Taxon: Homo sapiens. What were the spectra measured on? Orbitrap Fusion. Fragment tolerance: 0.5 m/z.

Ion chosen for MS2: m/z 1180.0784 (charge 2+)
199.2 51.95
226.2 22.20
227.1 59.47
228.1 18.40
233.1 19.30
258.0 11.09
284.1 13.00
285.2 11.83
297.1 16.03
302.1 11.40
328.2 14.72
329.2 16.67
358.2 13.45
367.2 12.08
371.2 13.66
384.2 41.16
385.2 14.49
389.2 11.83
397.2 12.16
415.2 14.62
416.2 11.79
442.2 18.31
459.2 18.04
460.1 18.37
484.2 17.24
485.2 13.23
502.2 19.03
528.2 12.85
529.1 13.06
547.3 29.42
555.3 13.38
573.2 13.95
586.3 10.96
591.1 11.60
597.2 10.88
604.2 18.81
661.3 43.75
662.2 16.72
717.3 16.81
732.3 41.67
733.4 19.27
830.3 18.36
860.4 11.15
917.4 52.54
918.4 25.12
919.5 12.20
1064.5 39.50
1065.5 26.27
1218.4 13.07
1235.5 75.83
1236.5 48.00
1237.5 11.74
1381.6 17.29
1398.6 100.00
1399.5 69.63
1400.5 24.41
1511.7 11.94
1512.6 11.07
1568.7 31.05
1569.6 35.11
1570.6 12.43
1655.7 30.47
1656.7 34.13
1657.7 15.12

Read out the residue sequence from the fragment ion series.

A neutral mass of 2358.142 Da follows from the precursor at m/z 1180.0784 with charge 2+.

In the y series, reading runs from the C-terminus and begins at water plus a proton (19.018):
y? 226.2: +207.2 = residues not identified by this step
y? 297.1: +70.9 = A
y? 384.2: +87.1 = S
y? 547.3: +163.1 = Y
y? 661.3: +114.0 = N
y? 732.3: +71.0 = A
y? 860.4: +128.1 = K/Q
y? 917.4: +57.0 = G
y? 1064.5: +147.1 = F
y? 1235.5: +171.0 = possibly G + N (order not shown)
y? 1398.6: +163.1 = Y
y? 1511.7: +113.1 = L/I
y? 1568.7: +57.0 = G
y? 1655.7: +87.0 = S
How far from the last y ion to MH+? 703.4 = residues not identified by this step

The b-ion series, read from the N-terminus, with a start of 1.007 (one proton):
b2 227.1: +226.1 = possibly E + P, or L/I + L/I (order not shown)
b3 358.2: +131.1 = M
b4 459.2: +101.0 = T

The complement of y 1655.7 lies 245.3 from b 459.2: possibly M + N (order not shown)

These singly charged ions give only part of the sequence: <226.1>MT<245.3>SGLY<171.0>FG(K/Q)ANYSA<207.2>. Read L as L or I.

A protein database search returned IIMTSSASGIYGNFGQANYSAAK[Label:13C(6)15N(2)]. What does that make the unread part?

II accounts for the 226.1 gap (calc. 226.168).
SSA accounts for the 245.3 gap (calc. 245.101).
GN accounts for the 171.0 gap (calc. 171.064).
AK[Label:13C(6)15N(2)] accounts for the 207.2 gap (calc. 207.146).
Peptide mass: 2358.141 Da (calculated).

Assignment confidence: very high, 99%
Labelled peaks: a(2) at 199.2, y(2) at 226.2, b(2) at 227.1, y(3) at 297.1, b(3) at 358.2, y(4)-NH3 at 367.2, y(4) at 384.2, y(4) iso1 at 385.2, b(4)-NH3 at 442.2, b(4) at 459.2, b(5)-H2O at 528.2, y(5)-H2O or b(5)-NH3 at 529.1, y(5) at 547.3, y(6) at 661.3, y(6) iso1 at 662.2, y(7) at 732.3, y(7) iso1 at 733.4, b(9)-H2O at 830.3, y(8) at 860.4, y(9) at 917.4, y(9) iso1 at 918.4, y(10) at 1064.5, y(10) iso1 at 1065.5, y(12) at 1235.5, y(12) iso1 at 1236.5, y(13)-NH3 at 1381.6, y(13) at 1398.6, y(13) iso1 at 1399.5, y(14) at 1511.7, y(14) iso1 at 1512.6, y(15) at 1568.7, y(15) iso1 at 1569.6, y(16) at 1655.7, y(16) iso1 at 1656.7